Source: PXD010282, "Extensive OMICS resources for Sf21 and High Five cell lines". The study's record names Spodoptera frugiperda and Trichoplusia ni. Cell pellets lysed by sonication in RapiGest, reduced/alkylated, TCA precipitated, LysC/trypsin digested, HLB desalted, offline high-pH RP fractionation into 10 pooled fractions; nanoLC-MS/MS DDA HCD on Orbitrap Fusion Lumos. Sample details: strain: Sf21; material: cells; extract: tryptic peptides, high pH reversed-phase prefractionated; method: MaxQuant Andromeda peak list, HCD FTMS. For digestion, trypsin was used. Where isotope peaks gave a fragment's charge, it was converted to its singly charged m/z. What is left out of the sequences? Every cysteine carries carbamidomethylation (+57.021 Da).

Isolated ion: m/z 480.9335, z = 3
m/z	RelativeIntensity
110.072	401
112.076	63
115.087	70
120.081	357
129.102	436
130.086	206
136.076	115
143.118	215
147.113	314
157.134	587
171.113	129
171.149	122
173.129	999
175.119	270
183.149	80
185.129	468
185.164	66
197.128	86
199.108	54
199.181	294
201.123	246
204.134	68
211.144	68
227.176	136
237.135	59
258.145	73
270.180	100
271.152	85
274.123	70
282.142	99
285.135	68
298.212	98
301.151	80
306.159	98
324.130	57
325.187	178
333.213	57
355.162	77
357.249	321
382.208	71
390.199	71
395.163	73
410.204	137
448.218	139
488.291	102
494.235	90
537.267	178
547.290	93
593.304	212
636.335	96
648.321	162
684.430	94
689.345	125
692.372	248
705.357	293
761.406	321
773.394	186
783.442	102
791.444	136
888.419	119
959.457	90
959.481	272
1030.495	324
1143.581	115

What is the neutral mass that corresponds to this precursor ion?
1439.779 Da = 3 × (m/z − 1.00728).

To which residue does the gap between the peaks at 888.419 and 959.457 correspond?
The distance between the peaks is 71.038, which fits the residue mass of alanine (A), 71.037.

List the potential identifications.
#1 LALLAADHVFNEK: high, 99%

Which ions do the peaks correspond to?
y1+	147.113
y3+	390.199
y4+	537.267
y5+	636.335
y6+	773.394
y7+	888.419
y8+	959.457
y9+	1030.495
y10+	1143.581
b2+	185.129
b3+	298.212
y1-H2O+	129.102
y1-NH3+	130.086
y2-H2O+	258.145
a2+	157.134
int ADH	324.130
Imm-H	110.072
Imm-F	120.081

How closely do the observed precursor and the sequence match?
Calculated m/z 480.9330 implies an error of +1.0 ppm.

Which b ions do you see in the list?
b2 and b3.